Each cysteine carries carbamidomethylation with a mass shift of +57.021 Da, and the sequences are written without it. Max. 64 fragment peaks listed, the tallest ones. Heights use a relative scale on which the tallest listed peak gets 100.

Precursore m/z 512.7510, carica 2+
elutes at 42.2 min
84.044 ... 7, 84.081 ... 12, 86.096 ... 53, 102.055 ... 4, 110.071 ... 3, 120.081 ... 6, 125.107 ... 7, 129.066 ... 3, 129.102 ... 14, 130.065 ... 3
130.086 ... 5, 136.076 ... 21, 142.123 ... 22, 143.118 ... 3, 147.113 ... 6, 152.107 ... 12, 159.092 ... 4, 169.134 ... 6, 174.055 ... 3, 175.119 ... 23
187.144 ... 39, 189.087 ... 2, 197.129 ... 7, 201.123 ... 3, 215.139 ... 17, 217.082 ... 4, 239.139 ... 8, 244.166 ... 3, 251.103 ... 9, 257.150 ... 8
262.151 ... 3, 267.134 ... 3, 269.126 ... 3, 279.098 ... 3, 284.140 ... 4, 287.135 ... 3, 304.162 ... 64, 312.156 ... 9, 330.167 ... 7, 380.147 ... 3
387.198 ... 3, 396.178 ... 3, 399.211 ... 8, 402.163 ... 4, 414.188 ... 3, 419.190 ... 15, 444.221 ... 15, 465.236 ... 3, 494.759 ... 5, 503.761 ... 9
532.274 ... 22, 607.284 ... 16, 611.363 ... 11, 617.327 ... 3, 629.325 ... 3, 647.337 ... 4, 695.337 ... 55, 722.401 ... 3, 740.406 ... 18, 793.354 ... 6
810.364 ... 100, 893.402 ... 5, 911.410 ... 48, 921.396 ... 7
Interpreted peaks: {"y1 +R": 175.12, "y2 +E": 304.16, "y3 +D": 419.19, "y4 +L": 532.27, "y5 +Y": 695.34, "y6 +D": 810.36, "y7 +T": 911.41, "b2 +LT": 215.14, "b3 +D": 330.17, "y2-NH3": 287.14, "y3-NH3": 402.16, "y7-H2O": 893.40, "b2-H2O": 197.13, "b3-H2O": 312.16, "a2": 187.14, "internal TD-CO": 189.09, "internal TD": 217.08, "internal DY-CO": 251.10, "internal DY": 279.10, "internal TDY": 380.15, "E-H2O immonium": 84.04, "L/I immonium": 86.10, "E immonium": 102.06, "Y immonium": 136.08}
Match: LTDYLDER (prob. 99%)
Chemical formula: C44H69N11O17
Precursor mass error: +0.2 ppm
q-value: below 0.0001
Species: Pisum sativum
Measured neutral mass: 1023.487 Da
Residues the ladder does not order: none

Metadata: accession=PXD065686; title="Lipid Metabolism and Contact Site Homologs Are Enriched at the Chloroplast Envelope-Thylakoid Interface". organism=Lathyrus oleraceus. The sample: material: chloroplast membrane fraction; extract: sucrose gradient membrane fraction, in-gel tryptic digest. Digestion enzyme: trypsin. The measurements were made on Orbitrap Eclipse.